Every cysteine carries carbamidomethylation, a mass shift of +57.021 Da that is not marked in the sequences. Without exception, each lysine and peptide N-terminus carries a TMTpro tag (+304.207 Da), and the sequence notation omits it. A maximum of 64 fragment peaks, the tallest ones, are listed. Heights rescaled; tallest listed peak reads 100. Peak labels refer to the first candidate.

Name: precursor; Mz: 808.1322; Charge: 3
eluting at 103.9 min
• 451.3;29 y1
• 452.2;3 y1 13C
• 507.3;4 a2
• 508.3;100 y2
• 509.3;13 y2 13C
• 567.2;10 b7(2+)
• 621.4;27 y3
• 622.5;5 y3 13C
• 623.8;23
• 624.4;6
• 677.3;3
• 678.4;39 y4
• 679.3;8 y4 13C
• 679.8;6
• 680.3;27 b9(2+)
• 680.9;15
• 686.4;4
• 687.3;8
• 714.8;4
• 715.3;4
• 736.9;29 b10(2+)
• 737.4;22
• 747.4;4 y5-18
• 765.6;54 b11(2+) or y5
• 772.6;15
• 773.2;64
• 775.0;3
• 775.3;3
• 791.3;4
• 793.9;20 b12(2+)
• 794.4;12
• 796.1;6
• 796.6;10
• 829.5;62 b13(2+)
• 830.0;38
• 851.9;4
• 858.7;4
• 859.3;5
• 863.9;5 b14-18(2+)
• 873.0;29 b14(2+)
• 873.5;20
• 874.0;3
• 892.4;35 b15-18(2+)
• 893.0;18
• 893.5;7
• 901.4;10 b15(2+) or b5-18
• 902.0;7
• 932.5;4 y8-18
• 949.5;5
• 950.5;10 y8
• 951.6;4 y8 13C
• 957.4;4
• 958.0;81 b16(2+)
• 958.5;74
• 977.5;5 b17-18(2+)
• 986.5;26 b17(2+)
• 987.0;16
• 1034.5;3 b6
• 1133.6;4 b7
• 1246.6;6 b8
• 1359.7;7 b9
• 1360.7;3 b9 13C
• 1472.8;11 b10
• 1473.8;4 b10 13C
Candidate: TETPWDVLLLGGASGIGK
ID confidence: confident, 99%
Modified residues: only the fixed ones | Elemental formula: C98[13C]14H182N22[15N]4O32 | Calculated monoisotopic mass: 2421.3765 Da | Mass error: -0.7 ppm | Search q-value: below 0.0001 | Protein match: Uncharacterized protein (KY5_5068c, A0A291QEZ5) | Protein's organism: Streptomyces formicae | Measured neutral mass: 2421.375 Da

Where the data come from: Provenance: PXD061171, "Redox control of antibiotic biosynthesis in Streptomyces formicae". Derived from Streptomyces formicae. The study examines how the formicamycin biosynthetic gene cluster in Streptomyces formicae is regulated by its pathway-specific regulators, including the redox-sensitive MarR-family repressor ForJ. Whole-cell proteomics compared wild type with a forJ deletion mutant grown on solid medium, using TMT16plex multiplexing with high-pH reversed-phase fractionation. Recorded for this sample: material: whole-cell biomass; medium: SFM agar; time: 5 days growth. Protease for the digest: trypsin. MS/MS on Orbitrap Eclipse, fragmentation by CID. Fragment tolerance: 0.5 m/z.